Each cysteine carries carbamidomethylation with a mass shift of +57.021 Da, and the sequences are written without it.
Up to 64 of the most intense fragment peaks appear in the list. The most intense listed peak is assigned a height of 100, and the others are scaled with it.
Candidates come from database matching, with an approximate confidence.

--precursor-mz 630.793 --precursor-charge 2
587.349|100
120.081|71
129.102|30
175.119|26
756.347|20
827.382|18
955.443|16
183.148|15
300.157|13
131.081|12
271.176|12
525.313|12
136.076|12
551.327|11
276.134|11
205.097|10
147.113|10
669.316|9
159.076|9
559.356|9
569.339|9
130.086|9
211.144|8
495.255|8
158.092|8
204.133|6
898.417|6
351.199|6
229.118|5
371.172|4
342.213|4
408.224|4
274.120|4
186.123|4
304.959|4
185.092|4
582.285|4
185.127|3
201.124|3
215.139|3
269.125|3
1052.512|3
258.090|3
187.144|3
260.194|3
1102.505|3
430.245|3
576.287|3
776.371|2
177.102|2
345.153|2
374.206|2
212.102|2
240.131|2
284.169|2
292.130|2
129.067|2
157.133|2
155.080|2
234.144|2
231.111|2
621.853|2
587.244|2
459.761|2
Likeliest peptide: SAFGAASSSSGFGK (0.99)
Modified residues: none | Formula: C54H81N15O20 | Explained intensity: 44% | Bonds covered: 12 of 13 | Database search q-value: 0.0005 | From protein: ATP-dependent RNA helicase DDX42 (Ddx42, Q810A7) | Organism: Mus musculus
Assignments:
120.081 → immonium F
129.102 → y1-H2O
130.086 → y1-NH3
131.081 → a2
147.113 → y1
159.076 → b2
186.123 → y2-H2O
204.133 → y2
276.134 → int AFG
292.130 → int SGF
345.153 → b4-H2O
351.199 → y3
408.224 → y4
495.255 → y5
582.285 → y6
669.316 → y7
756.347 → y8
827.382 → y9
898.417 → y10
955.443 → y11
1102.505 → y12

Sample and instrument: The sample originates from Mus musculus. Sample details: material: male germ cells; fraction: fraction 4. Protease used: trypsin. Recorded with HCD fragmentation (instrument: Q Exactive HF).